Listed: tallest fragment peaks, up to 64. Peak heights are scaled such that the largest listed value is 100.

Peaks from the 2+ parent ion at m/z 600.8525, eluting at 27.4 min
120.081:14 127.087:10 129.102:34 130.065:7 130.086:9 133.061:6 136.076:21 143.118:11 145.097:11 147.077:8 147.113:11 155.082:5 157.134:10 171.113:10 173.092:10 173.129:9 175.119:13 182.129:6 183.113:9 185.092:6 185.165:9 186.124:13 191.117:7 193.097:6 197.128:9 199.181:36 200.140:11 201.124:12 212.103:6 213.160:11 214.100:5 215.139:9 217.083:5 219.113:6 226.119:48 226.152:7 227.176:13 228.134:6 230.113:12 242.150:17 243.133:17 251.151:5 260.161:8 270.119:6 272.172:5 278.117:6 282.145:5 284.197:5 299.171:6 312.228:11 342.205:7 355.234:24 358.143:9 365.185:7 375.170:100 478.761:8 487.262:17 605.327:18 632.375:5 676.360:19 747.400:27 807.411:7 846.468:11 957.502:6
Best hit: LIQVAAGSSNLK, 99%
PTMs: none
Monoisotopic mass: 1199.6874 Da
Error: +2.5 ppm
Cleavages seen: 6 of 11
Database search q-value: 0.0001
Organism: Mus musculus
Measured neutral mass: 1199.690 Da
Termini: one end was not made by the enzyme
Order not shown by the fragments: G7-L11
Matched peaks:
y1: 147.11
y6: 605.33
y7: 676.36
y8: 747.40
y9: 846.47
b2: 227.18
b3: 355.23
y1-H2O: 129.10
y1-NH3: 130.09
y10-NH3: 957.50
y10-H2O^2: 478.76
a2: 199.18
internal-VAA: 242.15
internal-QVA: 299.17

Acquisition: Organism of origin: Mus musculus. Recorded for this sample: material: kidney mitochondrial membranes; genotype: Ndufs4 knockout (-/-); health: Leigh syndrome model; time: age 4-5 weeks. The enzyme used for digestion was trypsin. Which instrument and fragmentation? Q Exactive HF and HCD.